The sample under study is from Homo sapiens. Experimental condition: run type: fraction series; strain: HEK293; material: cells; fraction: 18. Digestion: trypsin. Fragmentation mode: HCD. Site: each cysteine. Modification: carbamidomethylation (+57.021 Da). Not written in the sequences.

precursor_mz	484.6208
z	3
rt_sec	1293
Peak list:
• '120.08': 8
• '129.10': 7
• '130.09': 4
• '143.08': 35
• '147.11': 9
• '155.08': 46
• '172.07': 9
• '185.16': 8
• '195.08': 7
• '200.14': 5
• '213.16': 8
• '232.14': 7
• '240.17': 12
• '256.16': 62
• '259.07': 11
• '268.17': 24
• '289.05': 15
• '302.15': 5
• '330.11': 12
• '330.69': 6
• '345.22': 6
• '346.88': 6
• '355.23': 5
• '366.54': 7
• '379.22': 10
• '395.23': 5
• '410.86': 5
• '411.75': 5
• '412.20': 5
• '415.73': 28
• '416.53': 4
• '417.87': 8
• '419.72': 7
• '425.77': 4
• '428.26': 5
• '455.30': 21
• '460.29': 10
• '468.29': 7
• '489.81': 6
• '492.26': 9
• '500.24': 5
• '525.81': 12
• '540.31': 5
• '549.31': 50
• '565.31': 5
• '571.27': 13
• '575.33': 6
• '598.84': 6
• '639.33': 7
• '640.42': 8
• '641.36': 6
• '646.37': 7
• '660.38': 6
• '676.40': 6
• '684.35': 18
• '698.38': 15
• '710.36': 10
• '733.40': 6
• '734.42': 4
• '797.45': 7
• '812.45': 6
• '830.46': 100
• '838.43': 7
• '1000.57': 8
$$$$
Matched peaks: y1 +K = 147.11; y8 = 830.46; y8^2 = 415.73; y10 +GI = 1000.57; y11^2 +P = 549.31; y11^3 = 366.54; y12^2 +V = 598.84; b1 +(+43.01)-V = 143.08; b2 +L = 256.16; b3 +V = 355.23; y1-H2O = 129.10; y1-NH3 = 130.09; internal PG = 155.08; internal LV-CO = 185.16; internal LV = 213.16; internal PGI = 268.17; internal PGHHA = 500.24; internal PGHHAA = 571.27
Top candidate: (+43.01)-VLVPGIPGHHAAIK - 99%
PTMs: carbamylation on the N-terminus
Elemental formula: C67H110N20O16
Calculated monoisotopic mass: 1450.8409 Da
Backbone bonds with an ion: 6 of 13
Source protein: WD repeat-containing protein 43 (WDR43, Q15061)
Residues: 403-416
Observed mass: 1450.841 Da
Residues the ladder does not order: G5-I6, P7-I13